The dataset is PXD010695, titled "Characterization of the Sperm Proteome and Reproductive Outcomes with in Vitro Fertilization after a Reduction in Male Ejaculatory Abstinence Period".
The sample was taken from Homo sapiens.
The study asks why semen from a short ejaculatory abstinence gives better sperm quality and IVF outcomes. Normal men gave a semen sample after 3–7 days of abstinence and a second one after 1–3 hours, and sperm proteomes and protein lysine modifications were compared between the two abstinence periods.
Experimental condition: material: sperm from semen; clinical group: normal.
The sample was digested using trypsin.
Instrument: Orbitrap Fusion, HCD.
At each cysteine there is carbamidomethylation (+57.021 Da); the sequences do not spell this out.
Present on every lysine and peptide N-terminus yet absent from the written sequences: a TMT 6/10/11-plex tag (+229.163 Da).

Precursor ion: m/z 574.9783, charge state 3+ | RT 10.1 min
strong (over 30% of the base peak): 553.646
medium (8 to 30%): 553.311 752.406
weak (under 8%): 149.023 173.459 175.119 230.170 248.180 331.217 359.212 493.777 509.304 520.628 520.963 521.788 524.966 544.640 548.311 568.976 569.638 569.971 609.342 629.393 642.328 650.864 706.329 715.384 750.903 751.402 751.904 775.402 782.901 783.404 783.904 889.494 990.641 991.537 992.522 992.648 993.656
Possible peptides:
- EM[Oxidation]AEVSGQNKR (0.90)
Elemental formula: C65[13C]8H125N19[15N]2O24S
Calculated mass: 1721.9136 Da
Mass error: -0.3 ppm
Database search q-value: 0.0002
Protein: Dynein regulatory complex subunit 4 (GAS8, O95995)
Residues: 268-278
Species: Homo sapiens
Measured neutral mass: 1721.913 Da
Ion assignments: 175.119 (y1); 230.170 (intact tag); 331.217 (a1); 359.212 (b1); 509.304 (y7(2+)); 553.646 (parent-CH4SO(3+)); 568.976 (parent-H2O(3+)); 609.342 (y9(2+)); 629.393 (y3-NH3); 642.328 (b4-CH4SO); 706.329 (b4)